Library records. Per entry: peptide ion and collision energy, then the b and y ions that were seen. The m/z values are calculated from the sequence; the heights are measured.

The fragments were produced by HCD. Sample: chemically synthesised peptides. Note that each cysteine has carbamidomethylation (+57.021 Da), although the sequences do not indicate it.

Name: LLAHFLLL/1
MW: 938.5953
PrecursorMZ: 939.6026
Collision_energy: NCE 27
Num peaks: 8
227.175 1 b2
435.271 35 b4
582.340 85 b5
642.397 16 y5
695.424 100 b6
713.434 6 y6
808.508 72 b7
826.519 5 y7

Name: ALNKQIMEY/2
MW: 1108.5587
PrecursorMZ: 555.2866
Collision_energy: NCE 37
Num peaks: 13
182.081 100 y1
185.128 24 b2
299.171 13 b3
311.124 4 y2
334.708 1 b6^2
427.266 19 b4
442.164 2 y3
555.325 59 b5
668.409 45 b6
799.449 10 b7
811.402 4 y6
925.445 6 y7
928.492 3 b8

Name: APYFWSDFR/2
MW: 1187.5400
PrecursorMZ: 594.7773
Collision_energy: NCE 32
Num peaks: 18
169.097 46 b2
175.119 8 y1
322.187 100 y2
332.160 24 b3
355.666 1 y5^2
429.201 1 y6^2
437.214 5 y3
479.229 9 b4
510.732 1 y7^2
524.246 25 y4
559.259 26 y8^2
665.308 2 b5
710.326 66 y5
752.340 1 b6
857.394 70 y6
867.367 2 b7
1020.457 50 y7
1117.510 4 y8

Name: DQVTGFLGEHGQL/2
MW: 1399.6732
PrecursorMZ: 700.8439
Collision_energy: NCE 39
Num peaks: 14
132.102 4 y1
244.093 100 b2
260.160 2 y2
317.182 2 y3
343.161 6 b3
444.209 1 b4
454.241 26 y4
583.283 2 y5
640.305 12 y6
753.389 7 y7
900.457 3 y8
957.479 5 y9
1058.526 7 y10
1157.595 2 y11

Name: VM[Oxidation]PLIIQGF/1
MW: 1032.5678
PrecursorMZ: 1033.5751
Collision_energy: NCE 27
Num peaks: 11
166.086 11 y1
247.111 42 b2
351.166 7 y3
457.248 66 b4
464.250 8 y4
570.332 100 b5
577.334 3 y5
683.416 47 b6
787.471 90 y7
811.475 23 b7
868.496 15 b8

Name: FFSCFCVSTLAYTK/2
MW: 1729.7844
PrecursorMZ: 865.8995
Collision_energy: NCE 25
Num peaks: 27
147.113 9 y1
248.160 33 y2
295.144 65 b2
382.176 26 b3
411.224 40 y3
482.261 38 y4
542.207 17 b4
595.345 12 y5
675.315 18 y11^2
689.275 11 b5
696.393 20 y6
718.831 39 y12^2
783.425 97 y7
792.365 15 y13^2
849.306 6 b6
882.493 49 y8
948.374 10 b7
1035.406 3 b8
1042.524 100 y9
1189.592 80 y10
1249.538 1 b10
1320.575 4 b11
1349.623 25 y11
1436.655 75 y12
1483.638 1 b12
1583.723 1 y13
1584.686 1 b13

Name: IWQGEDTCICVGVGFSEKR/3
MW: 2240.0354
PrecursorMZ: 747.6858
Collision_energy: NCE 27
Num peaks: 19
175.119 7 y1
300.171 48 b2
303.214 7 y2
428.229 14 b3
440.238 3 y8^2
519.289 2 y4
569.787 2 y10^2
626.329 3 y11^2
706.345 8 y12^2
723.378 18 y6
756.869 13 y13^2
814.382 13 y14^2
878.903 11 y15^2
879.468 24 y8
907.414 100 y16^2
971.443 84 y17^2
978.537 8 y9
1064.483 12 y18^2
1138.567 9 y10

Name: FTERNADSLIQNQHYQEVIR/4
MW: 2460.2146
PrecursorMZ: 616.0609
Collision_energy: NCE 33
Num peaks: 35
175.119 24 y1
249.123 11 b2
288.203 8 y2
360.177 3 b6^2
387.271 13 y3
417.691 11 b7^2
438.890 2 y10^3
461.207 12 b8^2
472.751 21 y7^2
476.585 2 y11^3
516.314 13 y4
534.267 4 b4
536.780 4 y8^2
593.802 32 y9^2
644.373 27 y5
648.310 6 b5
649.310 100 b16^3
657.831 30 y10^2
695.341 3 b12^2
695.359 3 y17^3
714.373 58 y11^2
719.347 8 b6
738.373 17 y18^3
770.915 8 y12^2
772.056 22 y19^3
807.436 42 y6
814.431 11 y13^2
834.374 29 b7
921.406 39 b8
944.495 28 y7
1034.490 32 b9
1072.553 8 y8
1147.574 5 b10
1186.596 11 y9
1314.655 3 y10

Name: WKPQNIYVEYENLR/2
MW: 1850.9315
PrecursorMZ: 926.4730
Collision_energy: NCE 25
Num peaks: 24
175.119 2 y1
288.203 1 y2
315.182 27 b2
402.246 3 y3
531.289 2 y4
540.293 1 b4
654.336 1 b5
694.352 6 y5
725.854 1 b11^2
767.420 4 b6
769.386 100 y12^2
823.394 9 y6
833.433 9 y13^2
839.417 1 b13^2
922.463 9 y7
930.483 2 b7
1029.552 1 b8
1085.526 26 y8
1158.594 2 b9
1198.610 6 y9
1312.653 11 y10
1440.712 2 y11
1450.700 1 b11
1537.765 74 y12

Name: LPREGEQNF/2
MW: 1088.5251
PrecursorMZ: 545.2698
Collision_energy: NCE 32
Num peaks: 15
166.086 43 y1
211.144 4 b2
280.129 23 y2
341.680 4 b6^2
367.245 8 b3
405.709 17 b7^2
462.730 9 b8^2
488.728 8 y8^2
496.288 6 b4
553.309 7 b5
682.352 72 b6
810.410 100 b7
879.396 12 y7
924.453 47 b8
976.448 39 y8

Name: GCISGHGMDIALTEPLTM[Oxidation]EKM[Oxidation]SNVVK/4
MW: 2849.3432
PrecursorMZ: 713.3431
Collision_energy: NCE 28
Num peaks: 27
147.113 10 y1
173.128 1 y3^2
218.059 16 b2
246.181 8 y2
458.176 5 b9^2
470.244 9 y12^3
514.718 8 b10^2
550.237 11 b11^2
599.794 11 y10^2
606.779 3 b12^2
656.336 3 y11^2
693.360 3 y6
704.862 100 y12^2
769.384 13 y13^2
819.907 47 y14^2
840.743 7 y23^3
876.450 21 y15^2
877.416 11 b17^2
878.438 7 y24^3
911.968 8 y16^2
915.345 25 b9
950.498 3 y8
1028.429 16 b10
1097.533 3 y9
1099.466 30 b11
1212.550 9 b12
1408.717 3 y12

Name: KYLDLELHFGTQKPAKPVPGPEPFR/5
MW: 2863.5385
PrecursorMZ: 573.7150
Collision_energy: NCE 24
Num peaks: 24
175.119 8 y1
210.124 8 y3^2
292.166 7 b2
323.171 52 y5^2
400.208 100 y7^2
419.240 74 y3
431.243 23 y12^3
498.269 6 y9^2
506.777 12 b8^2
520.277 18 b4
525.284 8 b13^3
548.283 22 y4
608.822 11 b10^2
618.340 22 y17^3
645.336 86 y5
646.362 74 y12^2
664.027 14 y18^3
689.386 70 b18^3
702.357 37 y6
723.375 25 b12^2
740.744 34 b20^3
762.403 10 b6
787.422 13 b13^2
799.410 17 y7

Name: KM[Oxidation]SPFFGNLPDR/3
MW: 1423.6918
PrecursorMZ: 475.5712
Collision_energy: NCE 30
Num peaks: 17
175.119 30 y1
194.103 10 y3^2
250.645 2 y4^2
276.138 5 b2
290.146 12 y2
363.170 7 b3
387.199 100 y3
406.194 2 b7^2
460.222 9 b4
500.283 19 y4
607.291 47 b5
614.326 21 y5
671.347 45 y6
754.359 5 b6
811.381 9 b7
818.416 12 y7
925.424 22 b8

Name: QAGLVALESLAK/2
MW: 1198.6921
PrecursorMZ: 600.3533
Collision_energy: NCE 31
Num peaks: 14
147.113 11 y1
200.103 19 b2
218.150 11 y2
257.124 15 b3
331.234 4 y3
370.208 9 b4
418.266 15 y4
547.309 16 y5
660.393 31 y6
731.430 100 y7
830.498 70 y8
943.582 4 y9
1000.604 43 y10
1071.641 9 y11